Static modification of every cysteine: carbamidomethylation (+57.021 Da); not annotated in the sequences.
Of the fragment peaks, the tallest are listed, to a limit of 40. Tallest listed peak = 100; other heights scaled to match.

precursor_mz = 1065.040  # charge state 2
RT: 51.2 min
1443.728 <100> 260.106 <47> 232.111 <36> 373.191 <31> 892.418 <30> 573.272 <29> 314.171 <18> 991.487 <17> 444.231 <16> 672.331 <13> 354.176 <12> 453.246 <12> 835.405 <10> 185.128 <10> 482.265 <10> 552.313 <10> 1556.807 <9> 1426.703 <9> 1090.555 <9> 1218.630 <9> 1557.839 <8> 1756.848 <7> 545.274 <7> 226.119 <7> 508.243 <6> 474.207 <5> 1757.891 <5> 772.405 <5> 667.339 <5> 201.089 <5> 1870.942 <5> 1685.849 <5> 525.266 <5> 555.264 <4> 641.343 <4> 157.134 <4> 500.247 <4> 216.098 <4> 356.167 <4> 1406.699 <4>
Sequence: CVLAEIPQQVVGYFNTYK (0.99)
Modifications: only the fixed ones
Elemental formula: C98H149N23O28S
Explained intensity: 86%
Bonds covered: 11 of 17
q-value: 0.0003
Source protein: Copine-3 (CPNE3, O75131)
Location: 506-523
Measured neutral mass: 2128.065 Da
Residues whose order the peaks leave open: C1-V2, P7-Q9, N15-K18
Peak assignments: y4 at 525.266; y5 +F at 672.331; y6 +Y at 835.405; y7 +G at 892.418; y8 +V at 991.487; y9 +V at 1090.555; y12 +PQQ at 1443.728; y13 +I at 1556.807; y14 +E at 1685.849; b2 +CV at 260.106; b3 +L at 373.191; b4 +A at 444.231; b5 +E at 573.272; y4-NH3 at 508.243; y12-NH3 at 1426.703; b5-H2O at 555.264; a2 at 232.111; a5 at 545.274; LA-CO internal at 157.134; LA internal at 185.128; AE internal at 201.089; NT internal at 216.098; PQ internal at 226.119; LAE internal at 314.171; PQQ internal at 354.176; PQQV internal at 453.246; PQQVV internal at 552.313

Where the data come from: The biological source of the sample is Homo sapiens. Sample details: strain: HEK293T; material: cells; genotype: overexpression of GFP-USF2; treatment: GFP-Trap pull-down (bait GFP-USF2); extract: GFP-Trap eluate. Protein cleavage by trypsin. Recorded with HCD fragmentation (instrument: Orbitrap Exploris 240).